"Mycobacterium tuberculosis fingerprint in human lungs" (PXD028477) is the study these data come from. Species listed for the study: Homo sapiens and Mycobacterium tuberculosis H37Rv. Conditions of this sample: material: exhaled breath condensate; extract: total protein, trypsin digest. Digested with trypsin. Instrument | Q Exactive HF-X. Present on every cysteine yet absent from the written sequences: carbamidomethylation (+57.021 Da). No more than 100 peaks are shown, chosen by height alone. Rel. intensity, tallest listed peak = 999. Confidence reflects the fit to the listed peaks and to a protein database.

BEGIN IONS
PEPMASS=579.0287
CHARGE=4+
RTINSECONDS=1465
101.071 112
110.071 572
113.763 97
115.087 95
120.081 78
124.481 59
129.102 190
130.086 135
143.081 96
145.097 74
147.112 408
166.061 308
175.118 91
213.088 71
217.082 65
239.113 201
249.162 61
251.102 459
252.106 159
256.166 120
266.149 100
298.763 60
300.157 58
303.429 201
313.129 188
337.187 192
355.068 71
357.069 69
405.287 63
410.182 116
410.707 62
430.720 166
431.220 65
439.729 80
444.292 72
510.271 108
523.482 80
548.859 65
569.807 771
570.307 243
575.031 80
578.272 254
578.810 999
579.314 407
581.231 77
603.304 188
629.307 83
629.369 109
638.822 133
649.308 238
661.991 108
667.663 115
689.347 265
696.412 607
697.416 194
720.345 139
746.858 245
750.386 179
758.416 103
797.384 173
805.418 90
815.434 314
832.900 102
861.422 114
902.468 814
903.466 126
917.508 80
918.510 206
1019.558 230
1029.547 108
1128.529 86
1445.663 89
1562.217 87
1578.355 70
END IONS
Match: (fo)-HFPPAAATDTAADAHDPARPGAK (good, 85%)
Elemental formula: C100H149N31O33
Theoretical neutral mass: 2312.0934 Da
Precursor error: -3.3 ppm
Intensity explained: 36%
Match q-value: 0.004
Neutral mass: 2312.086 Da
Identified fragments:
y1 147.112
y7 696.412
y10^2 510.271
y12^2 603.304
y13^2 638.822
y14^2 689.347
y15^2 746.858
y16^2 797.384
y17^2 832.900
y21^3 667.663
b1 166.061
b2 313.129
b3 410.182
b6 649.308
b7 720.345
y1-H2O 129.102
y1-NH3 130.086
PPA internal 266.149
PPAA internal 337.187
Imm-H 110.071
Imm-F 120.081
y7 isotope 697.416